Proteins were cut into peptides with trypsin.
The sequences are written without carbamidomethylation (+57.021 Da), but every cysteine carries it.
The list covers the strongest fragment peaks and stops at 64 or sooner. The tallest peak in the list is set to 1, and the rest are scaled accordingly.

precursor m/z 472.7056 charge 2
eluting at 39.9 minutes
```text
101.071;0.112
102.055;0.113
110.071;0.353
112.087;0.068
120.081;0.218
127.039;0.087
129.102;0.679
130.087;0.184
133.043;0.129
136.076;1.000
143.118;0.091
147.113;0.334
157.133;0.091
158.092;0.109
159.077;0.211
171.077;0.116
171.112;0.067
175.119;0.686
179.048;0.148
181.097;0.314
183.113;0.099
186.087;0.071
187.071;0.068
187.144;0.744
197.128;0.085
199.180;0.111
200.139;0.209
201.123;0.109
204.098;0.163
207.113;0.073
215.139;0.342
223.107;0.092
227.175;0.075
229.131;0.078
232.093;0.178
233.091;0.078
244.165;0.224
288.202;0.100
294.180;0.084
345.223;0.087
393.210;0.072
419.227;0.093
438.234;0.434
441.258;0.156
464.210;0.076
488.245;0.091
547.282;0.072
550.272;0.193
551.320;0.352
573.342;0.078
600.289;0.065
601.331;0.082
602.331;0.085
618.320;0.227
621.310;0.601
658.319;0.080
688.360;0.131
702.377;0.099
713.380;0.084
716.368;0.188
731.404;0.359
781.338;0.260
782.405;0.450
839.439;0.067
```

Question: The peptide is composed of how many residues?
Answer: It contains 7 residues.

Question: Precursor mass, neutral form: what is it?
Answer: A neutral mass of 943.397 Da follows from (m/z − 1.00728) × 2.

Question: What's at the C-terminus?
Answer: Arginine (R).

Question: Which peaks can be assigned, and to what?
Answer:
136.076  imm(Y)
175.119  y1
621.310  y5
781.338  y6
120.081  imm(F)
550.272  y4
133.043  imm(C(cam))
158.092  y1-17
112.087  imm(R-17)

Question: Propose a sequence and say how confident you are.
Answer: YCAFNNR
Reliability: probable
Probably co-isolated: TLLAQANSK [z=2] - y1 147.113, b2 215.139, y4 419.227, y5 547.282, y6 618.320, y7 731.404